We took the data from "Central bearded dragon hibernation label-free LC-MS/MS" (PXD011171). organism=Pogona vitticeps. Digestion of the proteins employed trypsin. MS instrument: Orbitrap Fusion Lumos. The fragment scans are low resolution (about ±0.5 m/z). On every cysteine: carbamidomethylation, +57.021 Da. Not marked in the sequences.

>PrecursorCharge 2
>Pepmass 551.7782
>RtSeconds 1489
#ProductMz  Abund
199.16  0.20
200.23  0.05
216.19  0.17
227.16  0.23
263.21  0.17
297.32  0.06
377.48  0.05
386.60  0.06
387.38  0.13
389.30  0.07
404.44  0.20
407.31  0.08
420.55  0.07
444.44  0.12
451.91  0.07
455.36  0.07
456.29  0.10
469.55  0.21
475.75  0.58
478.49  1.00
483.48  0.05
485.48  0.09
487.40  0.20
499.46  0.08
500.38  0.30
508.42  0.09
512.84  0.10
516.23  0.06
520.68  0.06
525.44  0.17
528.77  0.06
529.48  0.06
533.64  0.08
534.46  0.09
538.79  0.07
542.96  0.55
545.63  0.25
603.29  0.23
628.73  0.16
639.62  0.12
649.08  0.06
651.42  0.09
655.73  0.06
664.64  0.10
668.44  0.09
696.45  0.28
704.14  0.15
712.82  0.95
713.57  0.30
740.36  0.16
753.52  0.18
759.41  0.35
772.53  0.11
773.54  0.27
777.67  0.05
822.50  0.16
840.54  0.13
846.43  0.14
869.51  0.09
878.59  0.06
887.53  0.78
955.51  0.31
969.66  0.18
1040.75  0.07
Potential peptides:
#1 SQKRPVGSDE, probability 0.99
Molecular formula: C44H75N15O18
Explained intensity: 47%
Backbone bonds with an ion: 8 of 9
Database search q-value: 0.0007
Protein match: Translocon-associated protein subunit alpha (SSR1, A0A6J0TAI5)
Position in protein: 282-291
Neutral mass: 1101.542 Da
What each peak is: 199.16 [b2-NH3], 216.19 [b2], 263.21 [y2], 389.30 [y4-H2O], 407.31 [y4], 444.44 [y8++], 478.49 [b9++], 483.48 [b4-NH3], 499.46 [y9-H2O++], 500.38 [b4], 508.42 [y9++], 542.96 [p-H2O++], 603.29 [y6], 668.44 [a6], 696.45 [b6], 753.52 [b7], 759.41 [y7], 822.50 [b8-H2O], 840.54 [b8], 869.51 [y8-H2O], 887.53 [y8], 955.51 [b9]